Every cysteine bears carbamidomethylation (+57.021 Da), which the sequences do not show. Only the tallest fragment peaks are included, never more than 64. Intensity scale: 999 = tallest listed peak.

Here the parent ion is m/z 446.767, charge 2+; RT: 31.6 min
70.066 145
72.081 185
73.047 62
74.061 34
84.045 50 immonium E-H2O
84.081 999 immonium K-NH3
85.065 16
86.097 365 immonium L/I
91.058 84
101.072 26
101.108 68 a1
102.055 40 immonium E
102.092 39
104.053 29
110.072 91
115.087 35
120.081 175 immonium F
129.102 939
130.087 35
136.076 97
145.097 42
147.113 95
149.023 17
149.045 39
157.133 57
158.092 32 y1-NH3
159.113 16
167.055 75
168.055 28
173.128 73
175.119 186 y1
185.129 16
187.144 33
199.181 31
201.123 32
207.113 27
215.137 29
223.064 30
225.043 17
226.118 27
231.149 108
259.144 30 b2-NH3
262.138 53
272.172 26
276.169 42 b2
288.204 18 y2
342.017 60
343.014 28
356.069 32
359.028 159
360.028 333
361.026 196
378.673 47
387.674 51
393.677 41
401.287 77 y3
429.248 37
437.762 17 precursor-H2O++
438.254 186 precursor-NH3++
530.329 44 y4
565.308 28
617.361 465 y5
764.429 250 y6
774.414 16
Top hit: KFSELIR
Certainty: confident
Mods: none
Monoisotopic mass: 891.5178 Da
Matched intensity: 45%
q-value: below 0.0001
Neutral mass: 891.519 Da

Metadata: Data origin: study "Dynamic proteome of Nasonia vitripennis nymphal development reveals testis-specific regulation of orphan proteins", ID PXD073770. In terms of species, the sample is from Nasonia vitripennis. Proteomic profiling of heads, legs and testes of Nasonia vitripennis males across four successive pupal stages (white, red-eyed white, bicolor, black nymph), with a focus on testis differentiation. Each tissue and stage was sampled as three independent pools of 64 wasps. Enzymatic digestion was performed using trypsin. Spectra were acquired on Q Exactive HF.